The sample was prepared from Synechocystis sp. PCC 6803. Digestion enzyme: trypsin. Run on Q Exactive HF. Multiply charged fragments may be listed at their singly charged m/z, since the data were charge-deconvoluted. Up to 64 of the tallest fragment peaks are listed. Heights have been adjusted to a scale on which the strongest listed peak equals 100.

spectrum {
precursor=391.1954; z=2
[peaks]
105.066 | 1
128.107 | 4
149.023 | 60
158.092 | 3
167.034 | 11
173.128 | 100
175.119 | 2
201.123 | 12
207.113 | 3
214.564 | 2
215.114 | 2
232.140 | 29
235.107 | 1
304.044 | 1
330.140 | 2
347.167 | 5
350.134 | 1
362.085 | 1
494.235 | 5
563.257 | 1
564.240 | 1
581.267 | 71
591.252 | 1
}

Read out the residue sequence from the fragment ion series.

The precursor ion at m/z 391.1954 carries charge 2+, so its neutral mass is 780.376 Da.

In the y series, reading runs from the C-terminus and begins at water plus a proton (19.018):
y1 175.119: +156.101 = R
y2 232.140: +57.021 = G
y3 347.167: +115.027 = D
y4 494.235: +147.068 = F
y5 581.267: +87.032 = S
How far from the last y ion to MH+? 200.12 = a mass that would fit L/I + S, or T + V

These singly charged ions give only part of the sequence: <gap 200.12>SFDGR.

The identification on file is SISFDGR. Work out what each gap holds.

- SI: calculated 200.116, observed 200.12
Whole peptide: calculated 780.377 Da, measured 780.376.

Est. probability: 99%
Peak assignments: 173.13 (a2); 581.27 (y5); 232.14 (y2); 201.12 (b2); 494.24 (y4); 347.17 (y3); 207.11 (int. SF-CO); 158.09 (y1-NH3); 330.14 (y3-NH3); 175.12 (y1); 215.11 (y2-NH3); 564.24 (y5-NH3); 235.11 (int. SF); 350.13 (int. SFD); 563.26 (y5-H2O)